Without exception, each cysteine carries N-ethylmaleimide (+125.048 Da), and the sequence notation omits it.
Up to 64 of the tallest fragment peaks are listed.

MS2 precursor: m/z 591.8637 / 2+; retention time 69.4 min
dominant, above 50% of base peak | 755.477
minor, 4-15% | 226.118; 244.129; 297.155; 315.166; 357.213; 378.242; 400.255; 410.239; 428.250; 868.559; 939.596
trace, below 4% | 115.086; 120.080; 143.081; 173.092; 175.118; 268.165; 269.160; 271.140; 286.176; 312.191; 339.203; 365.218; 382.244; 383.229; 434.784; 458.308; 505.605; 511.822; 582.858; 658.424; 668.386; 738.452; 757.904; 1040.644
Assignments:
115.086  a2
143.081  b2
173.092  internal AT
175.118  y1
226.118  b3-H2O
244.129  b3
268.165  internal TAL-H2O
286.176  internal TAL
297.155  b4-H2O
315.166  b4
357.213  internal ATAL
378.242  y7^2
383.229  internal TALP
400.255  a5
410.239  b5-H2O
428.250  b5
434.784  y8^2
458.308  y4
511.822  y10-H2O^2
582.858  prec-H2O^2
658.424  y6
738.452  y7-NH3
755.477  y7
868.559  y8
939.596  y9
1040.644  y10
Assignment: AATALPSLVLAR 99%
Modified residues: none; Formula: C53H95N15O15; Calculated monoisotopic mass: 1181.7132 Da; Error: -0.3 ppm; Matched intensity: 92%; Backbone bonds with an ion: 7 of 11; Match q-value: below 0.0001

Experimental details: The study covers Yarrowia lipolytica and Rhodotorula toruloides. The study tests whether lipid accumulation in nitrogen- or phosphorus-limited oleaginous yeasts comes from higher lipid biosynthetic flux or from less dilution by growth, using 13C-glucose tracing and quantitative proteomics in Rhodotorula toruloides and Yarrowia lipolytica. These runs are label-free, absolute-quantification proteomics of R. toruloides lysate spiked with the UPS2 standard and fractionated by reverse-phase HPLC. Sample details: strain: IFO0880; material: cells; method: label-free data-dependent acquisition, Orbitrap Fusion Lumos. The digestion used trypsin. Fragmentation | HCD.